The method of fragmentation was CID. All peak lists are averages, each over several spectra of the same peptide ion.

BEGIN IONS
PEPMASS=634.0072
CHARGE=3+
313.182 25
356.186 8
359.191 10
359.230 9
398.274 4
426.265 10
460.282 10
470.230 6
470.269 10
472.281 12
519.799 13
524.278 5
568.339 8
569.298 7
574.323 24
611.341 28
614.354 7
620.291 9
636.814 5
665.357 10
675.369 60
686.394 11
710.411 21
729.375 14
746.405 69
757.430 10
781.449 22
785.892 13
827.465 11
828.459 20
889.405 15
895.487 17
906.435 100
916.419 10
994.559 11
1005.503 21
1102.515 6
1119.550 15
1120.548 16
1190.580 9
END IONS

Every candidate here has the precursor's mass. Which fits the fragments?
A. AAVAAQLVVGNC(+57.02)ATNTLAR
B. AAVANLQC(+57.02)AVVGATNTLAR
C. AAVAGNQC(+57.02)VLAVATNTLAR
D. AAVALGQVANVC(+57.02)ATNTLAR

Answer: D, AAVALGQVANVC(+57.02)ATNTLAR.

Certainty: secure
Explained peaks: 313.182 is b4 | 356.186 is int. GQVA | 398.274 is a5 | 426.265 is b5 | 460.282 is y4 | 574.323 is y5 | 611.341 is b7 | 636.814 is y12-NH3^2 | 675.369 is y6 | 710.411 is b8 | 729.375 is y7-NH3 | 746.405 is y7 | 781.449 is b9 | 785.892 is y15-NH3^2 | 889.405 is y8-NH3 | 895.487 is b10 | 906.435 is y8 | 994.559 is b11 | 1005.503 is y9 | 1102.515 is y10-NH3 | 1119.550 is y10 | 1120.548 is y10+i | 1190.580 is y11